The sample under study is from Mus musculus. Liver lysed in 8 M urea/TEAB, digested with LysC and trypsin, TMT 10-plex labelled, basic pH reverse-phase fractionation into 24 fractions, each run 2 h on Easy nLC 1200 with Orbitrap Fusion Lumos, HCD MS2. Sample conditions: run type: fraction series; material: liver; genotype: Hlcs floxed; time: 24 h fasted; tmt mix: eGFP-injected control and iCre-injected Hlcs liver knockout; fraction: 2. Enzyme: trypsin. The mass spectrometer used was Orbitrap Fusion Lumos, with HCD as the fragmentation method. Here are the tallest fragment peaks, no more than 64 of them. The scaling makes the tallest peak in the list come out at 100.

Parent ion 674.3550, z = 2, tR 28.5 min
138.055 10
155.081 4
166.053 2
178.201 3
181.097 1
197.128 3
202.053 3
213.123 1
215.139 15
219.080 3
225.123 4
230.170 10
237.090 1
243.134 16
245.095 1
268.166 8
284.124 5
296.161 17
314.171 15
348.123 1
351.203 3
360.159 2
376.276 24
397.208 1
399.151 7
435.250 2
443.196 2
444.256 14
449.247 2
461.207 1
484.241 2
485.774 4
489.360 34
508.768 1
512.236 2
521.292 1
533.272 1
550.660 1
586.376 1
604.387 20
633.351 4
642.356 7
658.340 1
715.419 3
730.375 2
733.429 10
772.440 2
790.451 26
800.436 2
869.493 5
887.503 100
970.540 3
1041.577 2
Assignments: y6 = 887.503 | y2 = 489.360 | y5 = 790.451 | y1 = 376.276 | y3 = 604.387 | b3-H2O = 296.161 | b2 = 243.134 | b3 = 314.171 | a2 = 215.139 | y6++ = 444.256 | y4 = 733.429 | whole tag = 230.170 | p-CH4SO++ = 642.356 | internal PGED = 399.151 | internal PGE = 284.124 | y6-H2O = 869.493 | internal PG = 155.081 | b2-H2O = 225.123 | y7-CH4SO = 970.540 | internal AM[+15.9949] = 219.080 | y4-H2O = 715.419 | y8-CH4SO = 1041.577 | b4-H2O = 443.196 | y5-H2O = 772.440 | y6-H2O++ = 435.250 | internal PGEDL = 512.236 | internal M[+15.9949]P = 245.095 | y7-H2O++ = 508.768 | b4-CH4SO = 397.208 | y3-H2O = 586.376 | b4 = 461.207
Assignment: ELAM[+15.9949]PGEDLK[+229.1629]
P(correct): 0.99
Formula: C55[13C]4H99N12[15N]O20S; Calculated mass: 1346.6955 Da; Share of listed intensity explained: 86%; Cleavages seen: 8 of 9; Organism: Mus musculus; Observed mass: 1346.695 Da; Order taken from the database: E1-L2